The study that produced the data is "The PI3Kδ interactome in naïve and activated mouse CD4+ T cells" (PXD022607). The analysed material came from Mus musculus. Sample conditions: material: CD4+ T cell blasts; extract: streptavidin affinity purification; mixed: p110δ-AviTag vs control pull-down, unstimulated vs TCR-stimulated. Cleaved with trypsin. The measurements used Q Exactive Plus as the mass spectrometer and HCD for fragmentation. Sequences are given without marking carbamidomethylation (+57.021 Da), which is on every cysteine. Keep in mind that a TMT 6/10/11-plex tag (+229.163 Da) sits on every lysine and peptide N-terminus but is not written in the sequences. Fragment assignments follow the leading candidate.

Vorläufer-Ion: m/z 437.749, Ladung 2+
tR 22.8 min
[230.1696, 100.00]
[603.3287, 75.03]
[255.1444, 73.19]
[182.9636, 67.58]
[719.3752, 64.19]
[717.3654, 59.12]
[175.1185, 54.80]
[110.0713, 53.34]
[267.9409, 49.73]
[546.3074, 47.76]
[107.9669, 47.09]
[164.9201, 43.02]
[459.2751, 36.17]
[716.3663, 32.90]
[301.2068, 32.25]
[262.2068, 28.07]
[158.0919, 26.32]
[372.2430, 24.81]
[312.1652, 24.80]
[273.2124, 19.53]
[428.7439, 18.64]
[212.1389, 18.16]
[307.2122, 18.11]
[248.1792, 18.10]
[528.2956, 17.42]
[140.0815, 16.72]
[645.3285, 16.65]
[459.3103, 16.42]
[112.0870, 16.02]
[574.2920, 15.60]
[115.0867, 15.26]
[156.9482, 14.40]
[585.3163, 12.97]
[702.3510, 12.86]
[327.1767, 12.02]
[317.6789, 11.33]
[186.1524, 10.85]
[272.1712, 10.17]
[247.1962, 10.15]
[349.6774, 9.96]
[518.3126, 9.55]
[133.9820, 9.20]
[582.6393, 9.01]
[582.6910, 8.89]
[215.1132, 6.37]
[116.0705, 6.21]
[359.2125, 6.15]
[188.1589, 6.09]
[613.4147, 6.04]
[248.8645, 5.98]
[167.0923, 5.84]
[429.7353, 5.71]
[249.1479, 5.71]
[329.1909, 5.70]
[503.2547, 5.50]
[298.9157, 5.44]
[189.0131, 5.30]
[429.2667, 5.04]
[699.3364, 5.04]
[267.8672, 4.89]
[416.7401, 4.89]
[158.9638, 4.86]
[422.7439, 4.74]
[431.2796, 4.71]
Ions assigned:
- whole tag, 230.17
- b5, 603.33
- y2-NH3, 255.14
- y1, 175.12
- b4, 546.31
- b3, 459.28
- b1, 301.21
- y1-NH3, 158.09
- b2, 372.24
- y3-NH3, 312.17
- a1, 273.21
- p-H2O++, 428.74
- b4-H2O, 528.30
- Imm-R-NH3, 112.09
- y6, 574.29
- b5-H2O, 585.32
- y2, 272.17
- a4, 518.31
- y3, 329.19
- y5, 503.25
- a3, 431.28
Best candidate: AASSGPR
Reliability: confident, 99%
Competing matches: none in contention
Modified residues: only the fixed ones
Elemental formula: C33[13C]4H64N11[15N]O12
Intensity explained: 45%
Residues whose order the peaks leave open: none